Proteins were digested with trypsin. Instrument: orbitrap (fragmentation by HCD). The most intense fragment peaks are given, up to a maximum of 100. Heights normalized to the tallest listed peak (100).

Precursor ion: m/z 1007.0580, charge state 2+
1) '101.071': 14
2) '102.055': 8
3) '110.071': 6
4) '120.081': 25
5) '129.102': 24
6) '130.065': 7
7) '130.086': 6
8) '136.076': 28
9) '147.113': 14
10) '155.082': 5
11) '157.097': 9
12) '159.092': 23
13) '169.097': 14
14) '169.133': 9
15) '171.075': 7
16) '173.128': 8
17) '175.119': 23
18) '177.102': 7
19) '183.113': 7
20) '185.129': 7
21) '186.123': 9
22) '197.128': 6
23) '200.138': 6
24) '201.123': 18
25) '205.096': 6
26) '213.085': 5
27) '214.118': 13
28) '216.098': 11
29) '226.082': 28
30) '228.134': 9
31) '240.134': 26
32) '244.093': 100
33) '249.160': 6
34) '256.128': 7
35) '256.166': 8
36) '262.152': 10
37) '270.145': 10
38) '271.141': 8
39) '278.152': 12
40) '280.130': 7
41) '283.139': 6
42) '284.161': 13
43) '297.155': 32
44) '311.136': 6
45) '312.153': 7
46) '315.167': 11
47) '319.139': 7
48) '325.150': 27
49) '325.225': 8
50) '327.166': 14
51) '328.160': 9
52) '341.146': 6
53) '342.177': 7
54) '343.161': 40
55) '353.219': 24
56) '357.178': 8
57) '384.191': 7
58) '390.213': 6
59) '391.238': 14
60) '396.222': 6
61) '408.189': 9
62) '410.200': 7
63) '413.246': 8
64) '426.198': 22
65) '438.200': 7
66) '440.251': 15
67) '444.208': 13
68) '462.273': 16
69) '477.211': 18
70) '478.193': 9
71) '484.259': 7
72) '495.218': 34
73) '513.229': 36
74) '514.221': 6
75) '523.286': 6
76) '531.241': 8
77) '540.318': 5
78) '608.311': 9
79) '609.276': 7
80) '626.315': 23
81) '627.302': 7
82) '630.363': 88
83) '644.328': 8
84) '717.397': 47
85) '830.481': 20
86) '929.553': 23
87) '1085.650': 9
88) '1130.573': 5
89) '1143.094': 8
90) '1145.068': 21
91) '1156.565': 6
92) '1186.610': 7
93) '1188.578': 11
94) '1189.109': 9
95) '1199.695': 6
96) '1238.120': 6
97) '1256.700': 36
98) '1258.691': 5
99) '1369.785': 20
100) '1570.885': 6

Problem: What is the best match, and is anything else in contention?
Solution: ENVTSIIGNGVVLSPAALMK (0.99)

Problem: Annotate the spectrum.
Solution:
102.055  a1
129.102  y1-H2O
130.086  y1-NH3
147.113  y1
157.097  int. GV
169.097  int. PA
173.128  int. VT-CO
183.113  int. VT-H2O
185.129  int. AL
186.123  int. NV-CO
201.123  int. VT
214.118  int. NV
216.098  a2
226.082  b2-H2O
240.134  int. PAA
244.093  b2
256.128  int. SPA
256.166  int. GVV
271.141  int. NGV
278.152  y2
315.167  a3
325.150  b3-H2O
327.166  int. SPAA
328.160  int. GNGV
342.177  int. IGNG
343.161  b3
353.219  int. PAAL
391.238  y3
426.198  b4-H2O
444.208  b4
462.273  y4
484.259  int. PAALM
513.229  b5-H2O
531.241  b5
626.315  b6-H2O
627.302  b6-NH3
630.363  y6
644.328  b6
717.397  y7
830.481  y8
929.553  y9
1256.700  y13
1369.785  y14

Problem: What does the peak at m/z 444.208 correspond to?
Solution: m/z 444.208, ion b4, the first 4 residues (ENVT), charge 1+.

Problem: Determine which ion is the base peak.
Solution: m/z 244.093 is due to b2, that is, the first 2 residues (EN), charge 1+.